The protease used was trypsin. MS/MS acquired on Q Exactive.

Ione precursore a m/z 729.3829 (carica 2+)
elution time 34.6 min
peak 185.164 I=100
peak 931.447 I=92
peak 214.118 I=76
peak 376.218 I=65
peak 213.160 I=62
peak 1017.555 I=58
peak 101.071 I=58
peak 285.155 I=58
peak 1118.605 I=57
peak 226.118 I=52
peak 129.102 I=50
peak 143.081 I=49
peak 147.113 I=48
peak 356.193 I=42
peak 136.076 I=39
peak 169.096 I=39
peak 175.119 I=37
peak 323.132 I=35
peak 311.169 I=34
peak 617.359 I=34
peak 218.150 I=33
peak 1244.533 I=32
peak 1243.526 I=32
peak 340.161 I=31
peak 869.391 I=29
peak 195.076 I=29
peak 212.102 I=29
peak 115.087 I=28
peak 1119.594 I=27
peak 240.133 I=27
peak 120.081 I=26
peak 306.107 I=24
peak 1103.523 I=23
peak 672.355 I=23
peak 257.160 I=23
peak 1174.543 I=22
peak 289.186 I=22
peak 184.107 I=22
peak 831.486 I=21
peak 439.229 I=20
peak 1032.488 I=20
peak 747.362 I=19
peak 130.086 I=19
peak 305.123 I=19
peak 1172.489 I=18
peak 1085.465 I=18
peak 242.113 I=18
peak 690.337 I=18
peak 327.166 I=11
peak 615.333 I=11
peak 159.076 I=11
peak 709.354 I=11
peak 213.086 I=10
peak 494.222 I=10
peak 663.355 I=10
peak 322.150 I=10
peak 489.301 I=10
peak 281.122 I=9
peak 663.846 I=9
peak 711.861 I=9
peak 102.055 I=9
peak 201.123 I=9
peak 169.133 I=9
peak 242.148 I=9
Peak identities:
101.071 → Imm-Q
102.055 → Imm-E
129.102 → y1-H2O
130.086 → y1-NH3
147.113 → y1
184.107 → a2
195.076 → b2-NH3
201.123 → y2-NH3
212.102 → b2
218.150 → y2
289.186 → y3
322.150 → b3-H2O
323.132 → b3-NH3
327.166 → int PQT
340.161 → b3
376.218 → y4
489.301 → y5
617.359 → y6
663.355 → y13-H2O²⁺
663.846 → y13-NH3²⁺
672.355 → y13²⁺
831.486 → y8
1017.555 → y10
1118.605 → y11
Top candidate: NPQTGETIQISAAK
Conf.: 0.99
Modifications: none
Precursor mass error: -0.6 ppm
Share of listed intensity explained: 37%
Neutral mass: 1456.751 Da